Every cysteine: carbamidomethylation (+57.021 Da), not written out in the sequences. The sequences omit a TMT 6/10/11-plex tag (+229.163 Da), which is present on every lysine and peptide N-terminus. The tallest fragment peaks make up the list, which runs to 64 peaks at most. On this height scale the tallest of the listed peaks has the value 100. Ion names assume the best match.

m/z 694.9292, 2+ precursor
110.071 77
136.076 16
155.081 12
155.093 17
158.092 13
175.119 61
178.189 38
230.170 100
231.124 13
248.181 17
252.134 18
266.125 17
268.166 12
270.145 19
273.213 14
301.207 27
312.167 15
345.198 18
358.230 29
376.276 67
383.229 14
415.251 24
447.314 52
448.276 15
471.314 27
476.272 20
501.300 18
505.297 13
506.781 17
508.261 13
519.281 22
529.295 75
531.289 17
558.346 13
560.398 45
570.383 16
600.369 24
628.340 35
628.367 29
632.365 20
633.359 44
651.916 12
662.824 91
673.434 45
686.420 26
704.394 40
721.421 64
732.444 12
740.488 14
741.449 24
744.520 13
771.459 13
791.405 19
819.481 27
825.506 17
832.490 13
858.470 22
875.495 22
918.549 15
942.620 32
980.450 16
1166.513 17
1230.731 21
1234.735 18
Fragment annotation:
376.276 y1 +K
732.444 y4 +NLE
819.481 y5 +S
918.549 y6 +V
358.230 b1 +Q
471.314 b2 +L
570.383 b3 +V
771.459 b5 +SN
686.420 parent-NH3++
230.170 intact tag
Matches:
#1 QLVSNLEK (good)
Chemical formula: C56[13C]8H111N13[15N]2O18
Monoisotopic mass: 1387.8441 Da
Mass error: -0.2 ppm
Share of listed intensity explained: 19%
Protein match: Myosin-11 (MYH11, P35749)
Protein positions: 1441-1448
Precursor neutral mass: 1387.844 Da
Order not shown by the fragments: L6-E7

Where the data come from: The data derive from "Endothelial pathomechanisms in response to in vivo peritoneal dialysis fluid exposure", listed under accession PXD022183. The material is from Homo sapiens. Proteins were proteolysed with trypsin. Data were collected with HCD fragmentation on Q Exactive.